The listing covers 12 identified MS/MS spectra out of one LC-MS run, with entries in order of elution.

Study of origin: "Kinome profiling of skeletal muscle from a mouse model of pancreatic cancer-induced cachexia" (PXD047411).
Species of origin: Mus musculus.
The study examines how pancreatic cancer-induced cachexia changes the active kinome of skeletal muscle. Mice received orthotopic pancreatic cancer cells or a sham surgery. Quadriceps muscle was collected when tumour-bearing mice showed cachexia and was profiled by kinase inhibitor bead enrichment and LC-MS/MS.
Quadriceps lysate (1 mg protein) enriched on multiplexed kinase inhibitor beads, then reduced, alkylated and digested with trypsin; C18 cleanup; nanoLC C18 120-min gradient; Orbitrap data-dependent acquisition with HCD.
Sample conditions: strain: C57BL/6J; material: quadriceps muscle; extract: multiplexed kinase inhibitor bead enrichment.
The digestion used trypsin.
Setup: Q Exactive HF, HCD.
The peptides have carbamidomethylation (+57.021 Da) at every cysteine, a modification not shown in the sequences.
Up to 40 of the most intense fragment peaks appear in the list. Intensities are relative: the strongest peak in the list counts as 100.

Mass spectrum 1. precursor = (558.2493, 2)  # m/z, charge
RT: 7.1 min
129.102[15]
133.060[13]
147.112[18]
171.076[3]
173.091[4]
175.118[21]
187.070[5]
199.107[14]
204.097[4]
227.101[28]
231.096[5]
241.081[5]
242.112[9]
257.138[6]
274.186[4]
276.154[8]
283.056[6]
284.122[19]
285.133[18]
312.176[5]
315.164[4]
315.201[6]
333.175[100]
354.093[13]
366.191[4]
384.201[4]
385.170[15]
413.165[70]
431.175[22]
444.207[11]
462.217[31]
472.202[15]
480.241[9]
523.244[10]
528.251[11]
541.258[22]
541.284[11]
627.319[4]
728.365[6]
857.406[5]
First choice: EEETVSEHR
Probability: 90%
Modifications: none
Protein: Titin (Ttn, A2ASS6)
Assignments: 175.12 y1; 528.25 y4; 728.37 y6; 857.41 y7; 231.10 a2; 241.08 b2-H2O; 312.18 y2; 627.32 y5

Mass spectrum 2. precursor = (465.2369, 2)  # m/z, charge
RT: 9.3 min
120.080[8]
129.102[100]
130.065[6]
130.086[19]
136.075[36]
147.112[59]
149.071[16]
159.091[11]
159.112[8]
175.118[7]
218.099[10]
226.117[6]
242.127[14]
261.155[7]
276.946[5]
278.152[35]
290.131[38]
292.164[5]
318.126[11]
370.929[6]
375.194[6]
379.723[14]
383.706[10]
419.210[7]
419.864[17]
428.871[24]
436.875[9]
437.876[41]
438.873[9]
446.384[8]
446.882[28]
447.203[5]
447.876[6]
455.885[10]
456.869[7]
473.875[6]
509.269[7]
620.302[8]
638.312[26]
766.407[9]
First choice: YKETFNK
Probability: 99%
Modifications: none
Protein: Nebulin (Neb, A0A571BF58)
Assignments: 129.10 y1-H2O; 147.11 y1; 136.08 imm(Y); 638.31 y5; 130.09 y1-NH3; 383.71 y6^2; 766.41 y6; 120.08 imm(F); 620.30 y5-H2O; 261.16 y2; 509.27 y4; 375.19 y6-NH3^2; 292.16 b2

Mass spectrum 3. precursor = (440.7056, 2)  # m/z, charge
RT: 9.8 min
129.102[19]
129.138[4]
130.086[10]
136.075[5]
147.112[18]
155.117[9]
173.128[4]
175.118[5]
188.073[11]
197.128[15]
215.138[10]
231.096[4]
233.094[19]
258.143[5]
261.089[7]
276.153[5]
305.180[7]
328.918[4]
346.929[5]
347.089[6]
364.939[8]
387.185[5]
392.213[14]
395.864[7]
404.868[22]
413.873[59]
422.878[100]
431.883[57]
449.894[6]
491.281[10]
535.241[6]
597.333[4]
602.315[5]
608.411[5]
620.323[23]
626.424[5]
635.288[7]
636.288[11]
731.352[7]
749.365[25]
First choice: MEEVSGTK
Probability: 99%
Modifications: none
Protein: Insulin receptor (Insr, P15208)
Assignments: 749.37 y7; 620.32 y6; 129.10 y1-H2O; 233.09 a2; 147.11 y1; 392.21 y4; 130.09 y1-NH3; 491.28 y5; 261.09 b2; 305.18 y3; 731.35 y7-H2O; 602.32 y6-H2O

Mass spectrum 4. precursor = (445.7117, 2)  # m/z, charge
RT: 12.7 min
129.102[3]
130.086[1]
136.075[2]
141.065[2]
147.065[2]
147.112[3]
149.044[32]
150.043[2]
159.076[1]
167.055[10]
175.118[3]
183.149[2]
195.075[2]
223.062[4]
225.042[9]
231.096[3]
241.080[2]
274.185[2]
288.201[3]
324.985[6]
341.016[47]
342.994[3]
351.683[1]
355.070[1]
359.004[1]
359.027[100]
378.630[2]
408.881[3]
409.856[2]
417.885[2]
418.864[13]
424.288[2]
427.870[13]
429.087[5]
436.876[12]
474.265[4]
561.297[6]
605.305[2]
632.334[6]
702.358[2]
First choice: EEASGELR
Probability: 90%
Modifications: none
Protein: Synemin (Synm, Q70IV5)
Assignments: 632.33 y6; 561.30 y5; 474.27 y4; 288.20 y2; 175.12 y1; 231.10 a2; 241.08 b2-H2O

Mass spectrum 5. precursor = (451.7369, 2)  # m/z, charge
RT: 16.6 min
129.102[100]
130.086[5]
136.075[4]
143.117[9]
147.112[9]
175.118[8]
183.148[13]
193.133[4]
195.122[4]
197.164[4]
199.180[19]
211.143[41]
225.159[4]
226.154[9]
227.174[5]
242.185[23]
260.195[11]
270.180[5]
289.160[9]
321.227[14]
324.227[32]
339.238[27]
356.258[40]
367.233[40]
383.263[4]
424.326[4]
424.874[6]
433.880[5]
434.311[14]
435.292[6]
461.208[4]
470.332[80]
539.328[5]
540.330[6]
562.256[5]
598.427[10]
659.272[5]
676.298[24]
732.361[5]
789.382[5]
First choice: LLNTGDNR
Probability: 90%
Modifications: none
Protein: Small ribosomal subunit protein mS39 (Ptcd3, Q14C51)
Assignments: 676.30 y6; 199.18 a2; 289.16 y2; 175.12 y1; 227.17 b2; 562.26 y5; 659.27 y6-NH3; 789.38 y7; 461.21 y4

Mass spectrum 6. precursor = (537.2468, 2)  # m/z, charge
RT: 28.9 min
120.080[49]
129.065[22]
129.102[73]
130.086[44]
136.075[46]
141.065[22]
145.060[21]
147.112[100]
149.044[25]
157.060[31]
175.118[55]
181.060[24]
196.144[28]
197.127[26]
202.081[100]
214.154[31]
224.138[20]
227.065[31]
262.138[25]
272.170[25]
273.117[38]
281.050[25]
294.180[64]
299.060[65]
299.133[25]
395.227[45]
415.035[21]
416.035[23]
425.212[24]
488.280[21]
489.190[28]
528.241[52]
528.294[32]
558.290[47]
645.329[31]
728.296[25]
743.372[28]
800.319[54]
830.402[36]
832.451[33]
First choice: QDSGQYTFK
Probability: 99%
Modifications: none
Protein: Titin (Ttn, A2ASS6)
Assignments: 147.11 y1; 129.10 y1-H2O; 294.18 y2; 528.24 precursor-H2O^2; 120.08 imm(F); 558.29 y4; 136.08 imm(Y); 395.23 y3; 130.09 y1-NH3; 273.12 internal SGQ; 830.40 y7; 227.07 b2-NH3; 743.37 y6

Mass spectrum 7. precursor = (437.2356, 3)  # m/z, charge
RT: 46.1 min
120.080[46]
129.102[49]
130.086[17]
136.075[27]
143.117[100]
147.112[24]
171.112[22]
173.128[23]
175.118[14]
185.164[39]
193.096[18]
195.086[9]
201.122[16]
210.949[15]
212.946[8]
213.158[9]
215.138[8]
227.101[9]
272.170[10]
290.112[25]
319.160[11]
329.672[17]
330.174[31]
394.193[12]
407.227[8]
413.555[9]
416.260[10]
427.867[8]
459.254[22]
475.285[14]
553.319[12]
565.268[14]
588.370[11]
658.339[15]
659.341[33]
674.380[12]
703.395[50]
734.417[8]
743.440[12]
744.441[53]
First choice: APM(ox)FIFKPQSK
Probability: 90%
Modifications: oxidation on M3
Protein: Myotilin (Myot, Q9JIF9)
Assignments: 129.10 y1-H2O; 120.08 imm(F); 147.11 y1; 459.25 y4; 130.09 y1-NH3; 413.56 y10^3; 734.42 y6

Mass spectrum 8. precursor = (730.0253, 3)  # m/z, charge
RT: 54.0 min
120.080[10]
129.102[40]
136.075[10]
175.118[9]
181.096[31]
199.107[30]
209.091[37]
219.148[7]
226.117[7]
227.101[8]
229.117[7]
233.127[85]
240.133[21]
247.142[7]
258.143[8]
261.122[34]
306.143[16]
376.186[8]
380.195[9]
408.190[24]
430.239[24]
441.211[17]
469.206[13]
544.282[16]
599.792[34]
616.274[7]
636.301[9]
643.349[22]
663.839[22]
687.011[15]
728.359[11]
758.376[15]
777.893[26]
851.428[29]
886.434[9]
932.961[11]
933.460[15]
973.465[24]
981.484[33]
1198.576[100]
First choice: EPPYFVEKPQSQDVNPGTR
Probability: 99%
Modifications: none
Protein: Titin (Ttn, A2ASS6)
Assignments: 1198.58 y11; 233.13 internal PY-CO; 209.09 b2-H2O; 599.79 y11^2; 261.12 internal PY; 981.48 y17^2; 199.11 a2; 851.43 y15^2; 777.89 y14^2; 430.24 y4; 408.19 internal PYF; 973.47 y9; 643.35 y6; 663.84 y12^2; 240.13 internal EK-H2O; 544.28 y5; 306.14 b3-H2O; 687.01 y18^3; 758.38 y7; 933.46 y16^2 iso1; 469.21 b4-H2O; 728.36 y13^2; 932.96 y16^2; 120.08 imm(F); 136.08 imm(Y); 636.30 internal PYFVE; 886.43 y8; 175.12 y1; 376.19 internal FVE; 227.10 b2; 258.14 internal EK; 219.15 internal FV-CO; 229.12 internal VE; 616.27 b5-H2O; 226.12 internal PQ; 247.14 internal FV

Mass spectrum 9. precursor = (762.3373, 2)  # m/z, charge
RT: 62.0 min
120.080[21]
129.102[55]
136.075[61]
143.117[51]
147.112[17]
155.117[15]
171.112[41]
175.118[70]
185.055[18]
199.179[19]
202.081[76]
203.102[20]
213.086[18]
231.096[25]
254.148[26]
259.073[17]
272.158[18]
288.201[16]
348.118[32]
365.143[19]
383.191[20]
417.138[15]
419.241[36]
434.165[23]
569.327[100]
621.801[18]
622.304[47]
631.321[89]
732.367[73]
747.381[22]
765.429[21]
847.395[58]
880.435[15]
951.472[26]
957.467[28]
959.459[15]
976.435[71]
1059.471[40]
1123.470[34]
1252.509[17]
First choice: GLTEM(ox)EDTPDMLR
Probability: 99%
Modifications: oxidation on M5
Assignments: 631.32 y5; 732.37 y6; 976.44 y8; 175.12 y1; 847.40 y7; 143.12 a2; 171.11 b2; 1059.47 y9-CH4SO; 419.24 y3; 1123.47 y9; 254.15 b3-H2O; 231.10 internal TE; 203.10 internal TE-CO; 383.19 b4-H2O; 272.16 b3; 213.09 internal PD; 1252.51 y10; 288.20 y2

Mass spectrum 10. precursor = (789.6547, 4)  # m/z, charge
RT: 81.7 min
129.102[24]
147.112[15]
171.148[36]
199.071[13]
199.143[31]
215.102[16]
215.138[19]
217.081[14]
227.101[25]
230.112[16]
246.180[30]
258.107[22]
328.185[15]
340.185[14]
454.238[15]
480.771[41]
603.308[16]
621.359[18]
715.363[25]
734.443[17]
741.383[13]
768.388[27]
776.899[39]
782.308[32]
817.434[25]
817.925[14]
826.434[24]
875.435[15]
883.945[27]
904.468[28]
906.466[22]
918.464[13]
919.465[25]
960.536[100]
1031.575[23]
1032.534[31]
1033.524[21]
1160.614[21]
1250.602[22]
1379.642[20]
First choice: QGASKPSKPTEEIQAVDTQEAPEIFLDVK
Probability: 90%
Modifications: none
Protein: Titin (Ttn, A2ASS6)
Assignments: 960.54 y8; 480.77 y8^2; 776.90 b15^2; 246.18 y2; 768.39 b15-NH3^2; 883.95 b17^2; 227.10 internal PE; 715.36 internal PEIFLD; 817.43 b16-H2O^2; 129.10 y1-H2O; 826.43 b16^2; 1031.58 y9; 258.11 internal QE; 1160.61 y10; 621.36 y5; 734.44 y6; 230.11 internal TQ; 215.10 internal VD; 454.24 b5-H2O; 147.11 y1; 875.44 b17-NH3^2; 217.08 internal DT; 340.19 internal PEI; 817.93 b16-NH3^2; 741.38 b14^2; 199.07 internal DT-H2O
Likely also present: VVESMQSTLDAEIR (2+), giving 199.14 b2; 328.19 b3; 603.31 y5; 904.47 y8; 1032.53 y9; 1250.60 y11; 1379.64 y12

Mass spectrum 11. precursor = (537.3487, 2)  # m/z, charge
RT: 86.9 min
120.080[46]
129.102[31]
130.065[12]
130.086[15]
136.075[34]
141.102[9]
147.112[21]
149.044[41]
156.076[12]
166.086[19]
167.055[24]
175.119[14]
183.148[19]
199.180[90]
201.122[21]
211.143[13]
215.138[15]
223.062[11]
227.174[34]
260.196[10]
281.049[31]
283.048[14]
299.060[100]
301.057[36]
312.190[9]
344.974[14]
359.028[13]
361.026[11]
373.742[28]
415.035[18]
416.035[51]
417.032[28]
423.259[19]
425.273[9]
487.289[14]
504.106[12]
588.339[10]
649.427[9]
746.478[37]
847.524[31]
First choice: LITPIIYIK
Probability: 99%
Modifications: none
Protein: Glycogen synthase kinase-3 alpha (Gsk3a, Q2NL51)
Assignments: 199.18 a2; 746.48 y6; 227.17 b2; 136.08 imm(Y); 847.52 y7; 129.10 y1-H2O; 373.74 y6^2; 147.11 y1; 423.26 y3; 130.09 y1-NH3; 487.29 internal PIIY; 260.20 y2; 312.19 internal ITP; 649.43 y5; 425.27 b4

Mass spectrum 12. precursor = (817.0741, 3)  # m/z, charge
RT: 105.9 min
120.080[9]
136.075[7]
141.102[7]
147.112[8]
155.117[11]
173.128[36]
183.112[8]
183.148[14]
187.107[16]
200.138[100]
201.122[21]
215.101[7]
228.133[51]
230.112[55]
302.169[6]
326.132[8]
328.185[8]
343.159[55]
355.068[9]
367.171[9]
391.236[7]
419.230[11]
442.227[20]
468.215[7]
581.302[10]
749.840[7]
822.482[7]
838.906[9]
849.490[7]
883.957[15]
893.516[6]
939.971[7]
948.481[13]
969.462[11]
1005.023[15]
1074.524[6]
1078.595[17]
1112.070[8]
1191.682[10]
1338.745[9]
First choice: SITPLGGFPHYGEVNNDFIMLK
Probability: 90%
Modifications: none
Protein: Large ribosomal subunit protein uL3-like (Rpl3l, E9PWZ3)
Assignments: 343.16 internal EVN; 228.13 internal LGG; 173.13 a2; 201.12 b2; 969.46 y17^2; 120.08 imm(F); 838.91 y14^2; 183.11 b2-H2O; 147.11 y1; 391.24 y3; 136.08 imm(Y); 1074.52 y19^2; 302.17 b3